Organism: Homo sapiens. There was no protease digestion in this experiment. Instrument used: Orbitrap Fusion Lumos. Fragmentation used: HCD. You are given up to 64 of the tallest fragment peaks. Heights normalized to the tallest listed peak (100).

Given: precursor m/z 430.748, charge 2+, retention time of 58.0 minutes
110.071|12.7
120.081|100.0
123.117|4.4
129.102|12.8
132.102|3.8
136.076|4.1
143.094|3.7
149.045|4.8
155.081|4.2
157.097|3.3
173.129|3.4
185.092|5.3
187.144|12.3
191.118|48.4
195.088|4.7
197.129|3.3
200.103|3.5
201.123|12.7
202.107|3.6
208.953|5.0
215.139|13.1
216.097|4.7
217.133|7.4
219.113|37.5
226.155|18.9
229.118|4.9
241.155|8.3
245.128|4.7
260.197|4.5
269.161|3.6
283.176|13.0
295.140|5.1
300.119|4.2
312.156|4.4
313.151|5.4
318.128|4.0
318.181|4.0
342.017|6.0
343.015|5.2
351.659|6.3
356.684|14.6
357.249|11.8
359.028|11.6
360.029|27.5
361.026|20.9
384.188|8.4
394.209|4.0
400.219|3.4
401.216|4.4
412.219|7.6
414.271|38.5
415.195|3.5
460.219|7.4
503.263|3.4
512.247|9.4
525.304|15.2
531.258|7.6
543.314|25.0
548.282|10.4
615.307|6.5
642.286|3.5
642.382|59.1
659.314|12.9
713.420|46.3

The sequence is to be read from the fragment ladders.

The 2+ precursor ion, m/z 430.748, has neutral mass 859.481 Da.

Start at 19.018 (water plus a proton) and follow the y series from the C-terminus:
y1 132.102: +113.084 = L/I
y2 260.197: +128.095 = K
y3 357.249: +97.052 = P
y4 414.271: +57.022 = G
y5 543.314: +129.043 = E
y6 642.382: +99.068 = V
y7 713.420: +71.038 = A
Interval from the last y ion to the full peptide (MH+): 147.07 = F

b series, N-terminal end first, starting from the mass of a proton (1.007):
b2 219.113: +218.106 = a gap (could be A + F, in either order)
b3 318.181: +99.068 = V

The matched peptide reads FAVEGPKL and has a calculated mass of 859.480 Da. These steps cannot tell L from I.

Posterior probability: 0.99
Identified fragments: y1 = 132.10, y2 = 260.20, y3 = 357.25, y4 = 414.27, y5 = 543.31, y6 = 642.38, y7 = 713.42, b2 = 219.11, b3 = 318.18, y5-18 = 525.30, b7-17^2+ = 356.68, a2 = 191.12, int GP = 155.08, int VE-28 = 201.12, int PK = 226.16, int VE = 229.12, int GPK = 283.18, int EGPK = 412.22, immonium F = 120.08